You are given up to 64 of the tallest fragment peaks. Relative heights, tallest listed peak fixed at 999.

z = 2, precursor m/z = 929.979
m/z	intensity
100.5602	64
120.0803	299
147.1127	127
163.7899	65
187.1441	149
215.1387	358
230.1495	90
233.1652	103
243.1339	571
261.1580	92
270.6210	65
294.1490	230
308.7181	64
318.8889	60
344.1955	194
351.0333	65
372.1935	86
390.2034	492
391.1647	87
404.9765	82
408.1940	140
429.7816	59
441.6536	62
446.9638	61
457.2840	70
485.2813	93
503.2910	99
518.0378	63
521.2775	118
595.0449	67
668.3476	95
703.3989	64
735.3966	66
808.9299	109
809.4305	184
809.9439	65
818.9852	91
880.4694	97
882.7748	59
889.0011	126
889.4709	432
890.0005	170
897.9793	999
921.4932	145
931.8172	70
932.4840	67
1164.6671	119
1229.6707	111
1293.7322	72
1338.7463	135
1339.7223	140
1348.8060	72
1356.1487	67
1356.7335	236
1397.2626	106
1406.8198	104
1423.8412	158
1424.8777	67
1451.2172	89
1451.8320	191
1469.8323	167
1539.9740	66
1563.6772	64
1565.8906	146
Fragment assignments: 147.1127 -> y1; 294.1490 -> y2; 408.1940 -> y3; 521.2775 -> y4; 668.3476 -> y5; 735.3966 -> y11(2+); 808.9299 -> y12(2+); 243.1339 -> b2; 390.2034 -> b3; 503.2910 -> b4; 230.1495 -> y2-64; 344.1955 -> y3-64; 391.1647 -> y3-17; 372.1935 -> b3-18; 485.2813 -> b4-18; 215.1387 -> a2; 897.9793 -> p-64(2+); 120.0803 -> imm(F); 809.4305 -> y12(2+)+i
Potential peptides: {"ELFIQQERFFLNM[Oxidation]K": "99%"}
Modifications: oxidation on M13
Matched intensity: 49%
Bonds covered: 8 of 13
From protein: Leucyl-cystinyl aminopeptidase (LNPEP, Q9UIQ6)
Position in protein: 627-640

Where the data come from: Sample species: Homo sapiens. The proteins were cleaved with trypsin. Fragmentation was carried out by HCD.